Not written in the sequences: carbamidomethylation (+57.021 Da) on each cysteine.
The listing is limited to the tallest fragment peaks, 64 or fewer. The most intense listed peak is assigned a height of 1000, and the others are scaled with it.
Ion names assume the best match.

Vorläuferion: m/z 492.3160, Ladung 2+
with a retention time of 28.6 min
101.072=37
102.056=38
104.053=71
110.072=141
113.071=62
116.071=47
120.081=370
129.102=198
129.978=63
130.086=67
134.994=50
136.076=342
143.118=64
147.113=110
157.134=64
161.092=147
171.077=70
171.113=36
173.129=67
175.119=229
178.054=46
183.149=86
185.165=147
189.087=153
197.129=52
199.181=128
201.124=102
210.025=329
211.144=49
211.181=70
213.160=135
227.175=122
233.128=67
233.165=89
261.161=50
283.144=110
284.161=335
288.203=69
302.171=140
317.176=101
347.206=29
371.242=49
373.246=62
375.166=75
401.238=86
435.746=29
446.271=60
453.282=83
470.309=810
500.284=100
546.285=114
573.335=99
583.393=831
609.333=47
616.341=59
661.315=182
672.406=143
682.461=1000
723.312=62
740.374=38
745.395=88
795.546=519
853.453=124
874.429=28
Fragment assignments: y1 +R = 175.119 | y4 +PVV = 470.309 | y5 +L = 583.393 | y6 +V = 682.461 | y7 +L = 795.546 | b2 +TS = 189.087 | b3 +L = 302.171 | b4 +V = 401.238 | y4-NH3 = 453.282 | b2-H2O = 171.077 | b3-H2O = 284.161 | a2 = 161.092 | a4 = 373.246 | int(SL-CO) = 173.129 | int(LP-CO) = 183.149 | int(LV-CO) = 185.165 | int(PV) = 197.129 | int(SL) = 201.124 | int(LP) = 211.144 | int(LV) = 213.160
Top hit: TSLVLPVVR
Probability correct: 99%
Not ruled out: none found
Formula: C45H82N12O12
Calculated mass: 982.6175 Da
Precursor error: -0.1 ppm
Explained intensity: 54%
Cleavages seen: 5 of 8
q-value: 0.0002
Protein match: HEAT repeat containing protein (ACA1_074180, L8HMM8)
Protein positions: 238-246
Species: Acanthamoeba castellanii
Stretches of unproven order: T1-S2, P6-V8

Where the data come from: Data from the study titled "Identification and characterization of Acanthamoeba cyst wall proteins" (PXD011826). The sample was obtained from Acanthamoeba castellanii str. Neff. Recorded for this sample: strain: Neff; material: purified mature cyst walls. The peptides come from proteins digested with trypsin.